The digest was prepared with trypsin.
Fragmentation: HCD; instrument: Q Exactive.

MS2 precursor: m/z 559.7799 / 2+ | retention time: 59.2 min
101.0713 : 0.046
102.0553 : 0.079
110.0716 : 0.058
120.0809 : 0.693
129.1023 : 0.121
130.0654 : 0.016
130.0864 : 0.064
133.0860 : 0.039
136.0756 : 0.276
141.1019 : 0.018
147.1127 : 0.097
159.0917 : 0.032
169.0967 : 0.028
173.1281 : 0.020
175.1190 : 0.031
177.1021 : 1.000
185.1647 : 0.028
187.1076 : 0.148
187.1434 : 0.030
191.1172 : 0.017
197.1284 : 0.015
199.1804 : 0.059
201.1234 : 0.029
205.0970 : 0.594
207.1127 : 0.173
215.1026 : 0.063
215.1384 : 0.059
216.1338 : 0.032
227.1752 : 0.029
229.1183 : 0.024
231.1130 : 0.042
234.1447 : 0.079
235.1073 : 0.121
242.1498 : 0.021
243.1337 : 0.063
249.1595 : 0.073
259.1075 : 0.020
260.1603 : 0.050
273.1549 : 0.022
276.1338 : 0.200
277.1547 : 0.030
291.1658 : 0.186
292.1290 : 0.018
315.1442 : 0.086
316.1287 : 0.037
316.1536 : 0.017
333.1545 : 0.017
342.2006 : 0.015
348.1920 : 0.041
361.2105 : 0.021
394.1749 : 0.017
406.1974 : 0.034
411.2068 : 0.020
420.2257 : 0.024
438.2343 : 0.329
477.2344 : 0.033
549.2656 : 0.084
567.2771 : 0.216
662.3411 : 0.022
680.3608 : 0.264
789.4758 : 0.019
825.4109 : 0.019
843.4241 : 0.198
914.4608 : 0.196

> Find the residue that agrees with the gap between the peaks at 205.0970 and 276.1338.
A difference of 71.0368 is observed; it matches alanine (A), residue mass 71.0371.

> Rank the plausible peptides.
GFAYIEFGSK - 0.99

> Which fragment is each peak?
147.1127 -> y1, 234.1447 -> y2, 291.1658 -> y3, 438.2343 -> y4, 567.2771 -> y5, 680.3608 -> y6, 843.4241 -> y7, 914.4608 -> y8, 205.0970 -> b2, 276.1338 -> b3, 129.1023 -> y1-H2O, 130.0864 -> y1-NH3, 216.1338 -> y2-H2O, 273.1549 -> y3-H2O, 420.2257 -> y4-H2O, 549.2656 -> y5-H2O, 825.4109 -> y7-H2O, 177.1021 -> a2, 207.1127 -> internal AY-CO, 215.1384 -> internal IE-CO, 235.1073 -> internal AY, 243.1337 -> internal IE, 249.1595 -> internal YI-CO, 277.1547 -> internal YI, 292.1290 -> internal FGS, 348.1920 -> internal AYI, 406.1974 -> internal YIE, 477.2344 -> internal AYIE, 102.0553 -> imm E, 120.0809 -> imm F, 136.0756 -> imm Y